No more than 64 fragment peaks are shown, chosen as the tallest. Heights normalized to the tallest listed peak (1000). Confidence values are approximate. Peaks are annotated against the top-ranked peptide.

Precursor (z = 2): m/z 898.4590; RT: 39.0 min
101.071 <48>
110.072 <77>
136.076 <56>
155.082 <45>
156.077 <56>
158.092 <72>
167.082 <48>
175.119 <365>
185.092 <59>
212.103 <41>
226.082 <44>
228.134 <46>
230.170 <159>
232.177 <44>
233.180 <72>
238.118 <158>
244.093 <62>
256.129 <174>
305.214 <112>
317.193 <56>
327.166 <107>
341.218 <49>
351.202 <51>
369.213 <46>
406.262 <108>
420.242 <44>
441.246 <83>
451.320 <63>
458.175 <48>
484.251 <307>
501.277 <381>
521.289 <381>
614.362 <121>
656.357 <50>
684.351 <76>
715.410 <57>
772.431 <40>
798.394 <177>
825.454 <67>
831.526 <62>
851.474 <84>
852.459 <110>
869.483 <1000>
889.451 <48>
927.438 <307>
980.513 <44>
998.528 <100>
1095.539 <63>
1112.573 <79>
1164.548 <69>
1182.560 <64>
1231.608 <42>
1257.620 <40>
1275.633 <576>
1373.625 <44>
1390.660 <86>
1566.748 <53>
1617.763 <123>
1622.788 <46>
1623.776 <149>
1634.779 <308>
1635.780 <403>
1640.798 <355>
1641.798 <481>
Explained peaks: 175.119 y1 +R | 317.193 y3 +AA | 501.277 y5 +PS | 614.362 y6 +I | 715.410 y7 +T | 772.431 y8 +G | 869.483 y9 +P | 998.528 y10 +E | 1112.573 y11 +N | 1275.633 y12 +Y | 1390.660 y13 +D | 406.262 b1 +(+304.21)-T | 521.289 b2 +D | 684.351 b3 +Y | 798.394 b4 +N | 927.438 b5 +E | 1182.560 b8 +PGT | 158.092 y1-NH3 | 484.251 y5-NH3 | 851.474 y9-H2O | 852.459 y9-NH3 | 980.513 y10-H2O | 1095.539 y11-NH3 | 1257.620 y12-H2O | 1373.625 y13-NH3 | 1164.548 b8-H2O | 656.357 a3 | 889.451 precursor-H2O++ | 155.082 int. PG | 167.082 int. PS-H2O | 185.092 int. PS | 226.082 int. NE-H2O | 238.118 int. PGT-H2O | 244.093 int. NE | 256.129 int. PGT | 327.166 int. PSAA | 369.213 int. PGTI | 136.076 imm Y | 305.214 cleaved tag
Likeliest peptide: (+304.21)-TDYNEPGTIPSAAR
Chance of being right: 99%
Mods: a TMTpro tag on the N-terminus
Monoisotopic mass: 1794.9073 Da
Precursor error: -2.1 ppm
Intensity explained: 66%
Bonds covered: 11 of 13
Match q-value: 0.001
Protein match: Msx2-interacting protein (SPEN, Q96T58)
Position in protein: 76-89
Organism: Homo sapiens
Precursor neutral mass: 1794.903 Da
Order not shown by the fragments: P10-S11

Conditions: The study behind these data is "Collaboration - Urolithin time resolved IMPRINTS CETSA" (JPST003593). The sample under study is from Homo sapiens. Conditions of this sample: strain: HEK293; material: cells; fraction: 2. Proteins were proteolysed with trypsin. Tandem mass spectra were obtained on Q Exactive by means of HCD fragmentation.